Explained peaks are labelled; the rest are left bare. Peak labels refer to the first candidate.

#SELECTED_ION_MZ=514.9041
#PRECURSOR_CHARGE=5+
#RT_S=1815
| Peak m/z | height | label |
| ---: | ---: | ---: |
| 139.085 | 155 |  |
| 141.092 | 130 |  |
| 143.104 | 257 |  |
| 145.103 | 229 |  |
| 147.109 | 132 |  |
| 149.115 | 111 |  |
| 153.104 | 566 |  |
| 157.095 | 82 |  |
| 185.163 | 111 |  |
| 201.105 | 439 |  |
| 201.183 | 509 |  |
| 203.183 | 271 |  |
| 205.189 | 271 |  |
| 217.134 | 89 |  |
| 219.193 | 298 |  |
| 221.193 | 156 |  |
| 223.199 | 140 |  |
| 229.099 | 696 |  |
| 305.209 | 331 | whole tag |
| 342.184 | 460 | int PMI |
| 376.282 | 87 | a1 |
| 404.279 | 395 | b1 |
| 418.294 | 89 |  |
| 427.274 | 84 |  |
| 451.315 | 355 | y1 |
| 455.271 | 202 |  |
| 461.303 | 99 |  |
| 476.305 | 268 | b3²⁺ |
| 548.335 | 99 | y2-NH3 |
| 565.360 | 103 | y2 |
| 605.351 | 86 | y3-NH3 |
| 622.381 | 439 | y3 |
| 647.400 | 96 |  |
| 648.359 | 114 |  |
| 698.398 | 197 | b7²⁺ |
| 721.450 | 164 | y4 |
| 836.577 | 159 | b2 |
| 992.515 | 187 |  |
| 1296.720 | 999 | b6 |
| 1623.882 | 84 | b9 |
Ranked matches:
1. (+304.21)-VK(+304.21)DTEDVPMILVGNK(+304.21) 0.99
Modifications: an iTRAQ 8-plex tag on the N-terminus, an iTRAQ 8-plex tag on K2 and an iTRAQ 8-plex tag on K15 | Elemental formula: C93[13C]21H196N27[15N]3O33S | Calculated monoisotopic mass: 2569.4917 Da | Explained intensity: 43% | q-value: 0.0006 | Species: Felis catus

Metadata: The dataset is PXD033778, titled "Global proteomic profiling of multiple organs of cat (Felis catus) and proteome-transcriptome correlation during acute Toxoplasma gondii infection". This one is from Felis catus. Enzymatic digestion was performed using trypsin. Spectra were acquired on TripleTOF 5600.